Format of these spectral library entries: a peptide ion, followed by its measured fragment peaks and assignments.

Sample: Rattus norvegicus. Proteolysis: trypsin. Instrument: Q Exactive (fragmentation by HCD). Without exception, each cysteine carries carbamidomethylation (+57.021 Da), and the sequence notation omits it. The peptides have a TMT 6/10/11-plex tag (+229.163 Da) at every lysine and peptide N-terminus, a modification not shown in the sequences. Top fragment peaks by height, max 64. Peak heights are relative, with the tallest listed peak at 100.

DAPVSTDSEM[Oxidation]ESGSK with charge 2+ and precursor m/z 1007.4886
108.440 4
108.444 3
169.134 2
173.150 3
186.153 1
197.128 1
230.170 24 intact tag
273.212 5
345.197 32 b1
376.275 8 y1
388.239 14 a2
416.234 22 b2
463.307 3 y2
513.287 5 b3
520.328 6 y3
584.360 6 a4
607.361 9 y4
612.355 8 b4
699.386 3 b5
736.403 4 y5
819.441 5 y6-CH4SO
915.461 9 b7
932.472 1
932.971 14
949.479 2
953.975 2
957.979 2
960.982 2
966.982 9
975.491 4 prec-CH4SO++
975.989 100
998.981 3 prec-NH3++
1000.473 3
1035.513 8 y8-CH4SO
1036.518 8 y8-CH4SO isotope
1099.509 2 y8
1100.517 2 y8 isotope
1104.543 3
1131.535 3 b9
1132.539 3 b9 isotope
1150.543 2 y9-CH4SO
1151.547 3 y9-CH4SO isotope
1215.562 2
1251.588 2 y10-CH4SO
1252.591 3
1321.609 2
1338.622 4 y11-CH4SO
1339.627 7 y11-CH4SO isotope
1344.616 2
1403.622 1
1438.695 1
1517.734 1
1534.740 3 y13-CH4SO
1535.746 12
1575.701 1
1599.737 2
1606.783 6
1721.809 2
1778.835 2
1792.843 3
1793.842 5
1795.857 5
1796.855 8
1859.841 1
Conf.: 99%

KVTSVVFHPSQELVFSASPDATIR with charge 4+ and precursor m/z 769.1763
110.072 100 H immonium
120.081 34 F immonium
159.092 20
217.133 12
230.170 35 intact tag
245.128 11
313.151 9 PSQ internal
374.171 15
376.276 40
377.190 9
399.593 10
399.630 10
399.655 9
409.188 13
414.217 5
442.192 15 PSQE internal
453.288 8
454.260 9
457.732 9
460.288 25 y4
473.711 8
487.255 12
487.327 15 b5++
508.310 13
514.313 12 b10+++
520.323 10
523.344 29
536.774 5
536.861 49 b6++
547.667 11
550.997 21
557.000 17 b11+++
589.336 20
590.680 13
600.014 79 b12+++
601.330 16
602.372 16
610.394 54 b7++
616.312 15
637.710 25 b13+++
645.874 12
655.293 11
660.404 27
664.924 11
670.728 9 b14+++
672.371 19 y6
678.924 43 b8++
680.310 5
687.295 17
730.923 5
759.399 15 y7
760.831 7
761.327 11
788.459 12
830.433 12 y8
837.987 12
917.469 31 y9
935.525 15
956.059 8 b13++
1005.588 5 b14++
1064.535 40 y10
1072.705 11 b6
1163.604 21 y11
1219.782 21 b7
Conf.: 90%

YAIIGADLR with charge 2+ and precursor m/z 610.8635
110.071 1
136.075 1 Y immonium
156.113 5
158.092 5 y1-NH3
173.149 3
175.119 22 y1
178.230 22
186.152 3
201.123 1
230.170 30 intact tag
239.095 2
240.094 1
270.193 1 y2-H2O
271.176 10 y2-NH3
285.008 1
286.008 1
288.202 100 y2
299.061 1
310.151 1
355.069 4
356.069 7
357.175 3 IGAD internal
365.238 8 a1
374.237 1
376.274 2
386.203 1 y3-NH3
393.233 18 b1
436.275 6 a2
464.269 30 b2
473.328 1
531.287 2 y5
549.358 7 a3
551.349 1
576.361 1
577.353 34 b3
601.853 1 prec-H2O++
627.348 1 y6-NH3
644.371 3 y6
690.438 12 b4
747.458 9 b5
757.455 4 y7
818.499 6 b6
828.490 10 y8
844.495 2
861.543 1
933.523 38 b7
991.552 6
1048.582 3
1064.596 3
1065.604 19
1066.599 38
Conf.: 99%

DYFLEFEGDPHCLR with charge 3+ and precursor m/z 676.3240
102.055 37 E immonium
102.058 2
103.055 5
110.072 17 H immonium
120.081 100 F immonium
136.076 8 Y immonium
166.061 7
175.119 15 y1
207.124 7 PH-CO internal
230.170 16 intact tag
231.113 5
235.119 21 PH internal
243.134 3 LE internal
248.182 2
249.123 10 EF-CO internal
277.117 9 EF internal
284.087 3
288.203 7 y2
293.150 24 y4++
298.096 2 HC internal
298.142 7
334.140 2 FEG internal
341.676 22 y5++
343.254 7
345.197 19 b1
376.276 9
395.149 3 PHC internal
400.140 2
400.165 2
400.366 5
400.406 9
400.434 6
400.686 2
431.207 2 y3-NH3
448.233 24 y3
480.267 10 a2
494.285 2
504.334 7
508.230 2 PHCL internal
508.262 31 b2
555.409 2
568.266 2 y4-NH3
585.292 18 y4
595.275 2
627.334 16 a3
654.472 2
655.328 63 b3
655.476 2
665.319 8 y5-NH3
682.345 88 y5
740.416 11 a4
743.412 2
768.413 34 b4
854.397 10 y7
869.458 5 a5
897.456 39 b5
965.424 2 y8-H2O
983.433 5 y8
984.440 5 y8 isotope
1044.519 2 b6
1045.517 3 b6 isotope
1130.503 3 y9
1345.601 2
1346.611 6
Conf.: 99%

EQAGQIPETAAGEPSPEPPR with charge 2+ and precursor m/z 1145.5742
158.092 4 y1-NH3
173.149 5
175.119 43 y1
178.221 7
178.230 83
212.139 8
213.557 4
230.170 60 intact tag
247.196 4
288.202 38
309.192 4
328.151 4 PET internal
330.234 16
331.216 23 a1
352.197 43 y3-NH3
358.228 60
359.212 40 b1
369.223 56 y3
373.404 4
376.240 5
417.245 22
443.318 5
454.134 4
459.277 7 a2
471.311 29
487.270 33 b2
495.328 5
530.312 13 a3
546.287 29
558.309 15 b3
572.358 7
595.321 5 y5
600.354 49
615.331 22 b4
632.355 25
638.281 5
656.284 6
695.680 4
701.402 6
715.394 38 a5
723.550 4
729.395 44
743.389 98 b5
779.403 36 y7
788.412 4
828.480 8 a6
830.440 24
856.472 38 b6
858.440 83
953.512 4
962.635 4
971.525 41
973.497 5
989.529 29
993.296 4
1067.590 5
1085.604 59
1103.616 13
1111.586 8
1127.620 20
1128.608 100
1227.133 4
1434.684 19 y14
1435.685 23 y14 isotope
Conf.: 99%

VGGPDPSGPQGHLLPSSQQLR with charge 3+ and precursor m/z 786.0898
110.071 31 H immonium
115.086 3
143.546 3
167.092 5 GH-CO internal
172.108 3
175.119 13 y1
178.226 42
178.235 7
186.153 3
195.087 10 GH internal
221.095 3
224.103 3
226.118 4 PQ internal
230.170 34 intact tag
239.108 3
276.313 3
283.138 3 GPQ internal
301.243 4 a1
303.222 4
306.071 3
306.885 3
329.238 17 b1
331.217 3
346.223 4
376.275 4
386.260 4 b2
443.281 15 b3
476.429 3
533.280 3 PQGHL internal
556.364 4
565.919 3
589.802 10
633.309 10
636.324 3
644.335 14
646.359 5
655.360 100 b5
655.424 3
658.332 16 b12++
661.303 5
678.343 3
691.881 3
714.874 4 b13++
718.370 3
736.915 11
771.433 3
777.057 3
777.423 5
798.406 11 y7-NH3
815.435 96 y7
839.447 12 b7
851.955 3
868.473 3 a8
896.465 28 b8
910.513 5 y8-H2O
928.519 48 y8
1041.603 28 y9
1121.581 11 b10
1178.615 13
1235.684 13 y11
1398.732 5
1400.754 5
1401.748 11
1416.755 3
Conf.: 99%